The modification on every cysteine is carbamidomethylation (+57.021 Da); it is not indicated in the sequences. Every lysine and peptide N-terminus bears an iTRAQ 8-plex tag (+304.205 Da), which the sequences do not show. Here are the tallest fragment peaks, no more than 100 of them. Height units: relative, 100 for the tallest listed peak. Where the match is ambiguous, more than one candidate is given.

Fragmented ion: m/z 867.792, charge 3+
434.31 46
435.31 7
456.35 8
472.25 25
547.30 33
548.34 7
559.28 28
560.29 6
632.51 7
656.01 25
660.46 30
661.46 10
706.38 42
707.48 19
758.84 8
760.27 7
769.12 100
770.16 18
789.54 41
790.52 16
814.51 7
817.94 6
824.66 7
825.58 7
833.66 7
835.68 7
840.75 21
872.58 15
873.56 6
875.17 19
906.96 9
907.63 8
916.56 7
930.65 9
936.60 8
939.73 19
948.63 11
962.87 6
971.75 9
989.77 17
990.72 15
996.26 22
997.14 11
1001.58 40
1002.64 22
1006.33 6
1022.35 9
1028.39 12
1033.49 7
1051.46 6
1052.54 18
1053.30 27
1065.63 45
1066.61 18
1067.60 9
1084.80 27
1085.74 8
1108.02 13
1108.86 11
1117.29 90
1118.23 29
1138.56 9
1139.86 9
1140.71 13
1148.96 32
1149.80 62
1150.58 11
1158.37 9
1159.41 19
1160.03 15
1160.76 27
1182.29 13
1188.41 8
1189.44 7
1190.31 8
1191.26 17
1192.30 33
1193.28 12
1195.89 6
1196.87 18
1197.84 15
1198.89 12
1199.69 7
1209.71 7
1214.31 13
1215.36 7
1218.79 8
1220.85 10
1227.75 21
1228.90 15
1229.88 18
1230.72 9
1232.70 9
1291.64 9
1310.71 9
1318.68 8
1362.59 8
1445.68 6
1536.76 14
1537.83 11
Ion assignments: 472.25 y4+, 559.28 y5+, 706.38 y6+, 1138.56 y7+, 1209.71 y8+, 1310.71 y9+, 656.01 y9++, 1536.76 y11+, 769.12 y11++, 833.66 y12++, 906.96 y13++, 971.75 y14++, 1028.39 y15++, 1084.80 y16++, 434.31 b1+, 547.30 b2+, 660.46 b3+, 789.54 b4+, 936.60 b5+, 1291.64 b8+, 948.63 b11++, 1022.35 b12++, 1149.80 b15++, 1214.31 b16++, 824.66 y12-H2O++, 1445.68 b10-H2O+, 939.73 b11-H2O++, 1140.71 b15-H2O++, 632.51 a3+, 1065.63 b13++ or b6+, 435.31 b1+ isotope, 548.34 b2+ isotope, 560.29 y5+ isotope, 661.46 b3+ isotope, 707.48 y6+ isotope, 790.52 b4+ isotope, 1537.83 y11+ isotope
Proposed peptides:
  ELLEM[Oxidation]EPETAKFSPAER (near certain)
Chemical formula: C100[13C]14H185N27[15N]2O37S; Calculated monoisotopic mass: 2600.3617 Da; Share of listed intensity explained: 45%; Backbone bonds with an ion: 14 of 16; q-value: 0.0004; From protein: Endoribonuclease Dicer (Dicer1, A6JER2); Residues: 1852-1868; Observed mass: 2600.354 Da

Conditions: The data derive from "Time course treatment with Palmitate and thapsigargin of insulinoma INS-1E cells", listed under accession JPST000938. Organism of origin: Rattus rattus. Recorded for this sample: material: INS-1E insulinoma cells; strain: INS-1E. The digest was prepared with trypsin. Fragmentation was carried out by CID, with LTQ Orbitrap Velos as the instrument. Fragment masses are of low resolution, good to about 0.5 m/z.